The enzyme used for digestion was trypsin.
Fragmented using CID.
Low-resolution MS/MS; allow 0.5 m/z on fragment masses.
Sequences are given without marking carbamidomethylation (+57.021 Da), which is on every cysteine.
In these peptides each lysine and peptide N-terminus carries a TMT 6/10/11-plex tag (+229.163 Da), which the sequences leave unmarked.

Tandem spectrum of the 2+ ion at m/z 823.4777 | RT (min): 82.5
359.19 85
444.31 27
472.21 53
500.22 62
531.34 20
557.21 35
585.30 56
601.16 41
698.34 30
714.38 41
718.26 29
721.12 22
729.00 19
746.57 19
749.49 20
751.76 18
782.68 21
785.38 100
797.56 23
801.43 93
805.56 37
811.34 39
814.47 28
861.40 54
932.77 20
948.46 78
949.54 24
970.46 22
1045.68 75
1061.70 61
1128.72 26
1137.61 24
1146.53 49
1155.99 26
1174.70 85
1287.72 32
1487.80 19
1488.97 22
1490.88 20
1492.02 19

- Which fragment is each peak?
  - y5, 500.22
- y6 +T, 601.16
- y7 +L, 714.38
- y8 +F, 861.40
- y9 +S, 948.46
- y10 +L, 1061.70
- y10^2+, 531.34
- y11 +L, 1174.70
- y12 +I, 1287.72
- b1 +E, 359.19
- b2 +I, 472.21
- b3 +L, 585.30
- b4 +L, 698.34
- b5 +S, 785.38
- b6 +F, 932.77
- b7 +L, 1045.68
- b8 +T, 1146.53
- b8-18, 1128.72
- a2, 444.31
- a3, 557.21
- prec-18^2+, 814.47
- y9 M+1, 949.54

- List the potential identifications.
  {"EILLSFLTPGGNR": 0.99}

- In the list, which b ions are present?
  b1, b2, b3, b4, b5, b6, b7 and b8.

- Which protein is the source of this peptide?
  T-complex protein 11-like protein 2 (TCP11L2, Q8N4U5, Homo sapiens), residues 138 to 150 (not unique: other genes encoding it, 1).

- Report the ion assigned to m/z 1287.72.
  Assignment for m/z 1287.72: y12, i.e. the last 12 residues (ILLSFLTPGGNR), charge 1+.

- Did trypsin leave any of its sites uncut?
  None were missed.